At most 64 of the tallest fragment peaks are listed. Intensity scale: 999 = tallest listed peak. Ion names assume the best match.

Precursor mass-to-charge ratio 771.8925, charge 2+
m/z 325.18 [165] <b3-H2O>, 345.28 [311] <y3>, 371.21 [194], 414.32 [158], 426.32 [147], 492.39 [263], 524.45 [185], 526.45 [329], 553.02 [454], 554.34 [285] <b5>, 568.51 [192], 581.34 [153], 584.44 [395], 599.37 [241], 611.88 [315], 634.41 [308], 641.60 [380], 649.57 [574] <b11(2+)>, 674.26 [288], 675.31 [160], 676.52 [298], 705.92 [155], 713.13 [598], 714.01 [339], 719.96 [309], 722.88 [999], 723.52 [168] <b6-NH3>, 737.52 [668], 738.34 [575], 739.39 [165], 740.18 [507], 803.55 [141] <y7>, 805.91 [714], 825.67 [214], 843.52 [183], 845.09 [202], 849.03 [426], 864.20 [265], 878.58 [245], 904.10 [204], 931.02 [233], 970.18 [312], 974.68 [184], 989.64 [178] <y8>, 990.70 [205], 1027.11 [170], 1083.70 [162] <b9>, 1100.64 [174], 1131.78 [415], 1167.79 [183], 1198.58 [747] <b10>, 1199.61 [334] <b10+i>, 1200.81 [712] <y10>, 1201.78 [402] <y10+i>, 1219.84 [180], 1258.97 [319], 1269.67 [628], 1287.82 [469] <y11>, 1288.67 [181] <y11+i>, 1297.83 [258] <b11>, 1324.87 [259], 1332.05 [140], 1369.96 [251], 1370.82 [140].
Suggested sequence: VRSPNWNQTDVAR (prob. 99%)
Elemental formula: C65H103N23O21 | Explained intensity: 25% | Bond coverage: 7 of 12 | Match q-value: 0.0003 | Taxon: Haloferax volcanii | Observed mass: 1541.770 Da

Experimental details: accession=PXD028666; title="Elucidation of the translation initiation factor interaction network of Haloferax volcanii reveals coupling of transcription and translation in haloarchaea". Organism(s): Haloferax volcanii. Conditions of this sample: material: cytoplasmic extract, nickel affinity eluate; extract: His6-tag co-affinity isolation, tryptic digest. The digesting enzyme was trypsin. Spectra from LTQ Orbitrap Velos, fragmentation method CID. Fragment tolerance: 0.5 m/z.